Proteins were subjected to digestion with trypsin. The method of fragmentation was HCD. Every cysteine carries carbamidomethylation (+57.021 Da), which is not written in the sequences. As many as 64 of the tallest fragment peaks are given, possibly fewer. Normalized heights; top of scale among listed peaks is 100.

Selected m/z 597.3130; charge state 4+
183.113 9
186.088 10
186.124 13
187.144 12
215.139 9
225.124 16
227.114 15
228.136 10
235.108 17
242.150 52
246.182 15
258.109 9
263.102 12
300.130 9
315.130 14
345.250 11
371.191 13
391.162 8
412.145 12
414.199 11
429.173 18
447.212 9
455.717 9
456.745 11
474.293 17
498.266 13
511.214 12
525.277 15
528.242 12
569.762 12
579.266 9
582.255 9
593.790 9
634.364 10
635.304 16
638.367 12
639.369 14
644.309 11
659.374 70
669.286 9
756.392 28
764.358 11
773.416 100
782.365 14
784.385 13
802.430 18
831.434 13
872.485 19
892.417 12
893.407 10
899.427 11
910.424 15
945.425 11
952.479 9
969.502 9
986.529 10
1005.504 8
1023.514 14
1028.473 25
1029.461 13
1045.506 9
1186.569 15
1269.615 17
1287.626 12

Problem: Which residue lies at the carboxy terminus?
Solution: Lysine (K)

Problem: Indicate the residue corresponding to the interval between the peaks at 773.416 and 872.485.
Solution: For a gap of 99.069, the match is valine (V), with residue mass 99.068.

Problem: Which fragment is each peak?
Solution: 186.088 (GQ internal); 187.144 (TL-CO internal); 215.139 (TL internal); 225.124 (b2-NH3); 228.136 (LN internal); 242.150 (b2); 246.182 (y2); 258.109 (QE internal); 300.130 (NGQ internal); 315.130 (GQE internal); 345.250 (y3); 371.191 (b3); 414.199 (GQEV internal); 429.173 (NGQE internal); 455.717 (b8 2+); 474.293 (y4); 593.790 (b10 2+); 635.304 (b11-H2O 2+); 644.309 (b11 2+); 659.374 (y6); 756.392 (y7-NH3); 773.416 (y7); 872.485 (y8); 892.417 (b8-H2O); 893.407 (b8-NH3); 910.424 (b8); 969.502 (y9-NH3); 986.529 (y9); 1005.504 (b9-H2O); 1023.514 (b9); 1186.569 (b10); 1269.615 (b11-H2O); 1287.626 (b11)

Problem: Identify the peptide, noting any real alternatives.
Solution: LQESEVHSIYTLNVNGQEVVK
Certainty: 0.99

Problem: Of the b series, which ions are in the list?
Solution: b2, b3, b8, b9, b10 and b11.

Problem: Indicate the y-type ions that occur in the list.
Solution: y2, y3, y4, y6, y7, y8 and y9.